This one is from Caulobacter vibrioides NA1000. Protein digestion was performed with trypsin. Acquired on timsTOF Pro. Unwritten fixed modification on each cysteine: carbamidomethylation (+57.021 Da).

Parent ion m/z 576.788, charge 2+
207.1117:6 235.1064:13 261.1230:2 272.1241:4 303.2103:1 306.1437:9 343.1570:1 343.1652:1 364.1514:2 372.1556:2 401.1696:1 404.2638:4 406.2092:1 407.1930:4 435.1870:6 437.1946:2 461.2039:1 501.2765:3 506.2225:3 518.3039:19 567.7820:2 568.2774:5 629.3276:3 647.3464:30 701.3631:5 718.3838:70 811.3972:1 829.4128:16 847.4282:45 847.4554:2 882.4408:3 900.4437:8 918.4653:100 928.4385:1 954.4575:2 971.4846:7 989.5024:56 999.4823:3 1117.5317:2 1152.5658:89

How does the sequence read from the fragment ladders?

Precursor m/z 576.788, charge 2+, neutral mass 1151.561 Da.

From a start of water plus a proton (19.018), the y ions read from the C-terminal end:
y2 303.2103: +284.1925 = maybe K + R; order not shown
y3 404.2638: +101.0535 = T
y4 518.3039: +114.0401 = N
y5 647.3464: +129.0425 = E
y6 718.3838: +71.0374 = A
y7 847.4282: +129.0444 = E
y8 918.4653: +71.0371 = A
y9 989.5024: +71.0371 = A
Going from the last y ion to the whole peptide (MH+): 163.07 = Y

b series from the N-terminal end, starting value H+ (1.007):
b2 235.1064: +234.0991 = maybe A + Y, or F + S, or H + P; order not shown
b3 306.1437: +71.0373 = A
b4 435.1870: +129.0433 = E
b5 506.2225: +71.0355 = A

So far the sequence reads YAAEAENT[284.1925], with masses in place of the unread parts.

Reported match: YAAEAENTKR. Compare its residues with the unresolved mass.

284.1925 Da is KR, whose residues add up to 284.196.
The whole peptide comes to 1151.557 Da, against 1151.561 measured.

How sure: firm
Matched peaks:
207.1117	a2
235.1064	b2
272.1241	AAE internal
303.2103	y2
306.1437	b3
401.1696	AEAE internal
404.2638	y3
407.1930	a4
435.1870	b4
501.2765	y4-17
506.2225	b5
518.3039	y4
567.7820	precursor-18^2
568.2774	precursor-17^2
629.3276	y5-18
647.3464	y5
701.3631	y6-17
718.3838	y6
829.4128	y7-18
847.4282	y7
900.4437	y8-18
918.4653	y8
971.4846	y9-18
989.5024	y9
1152.5658	precursor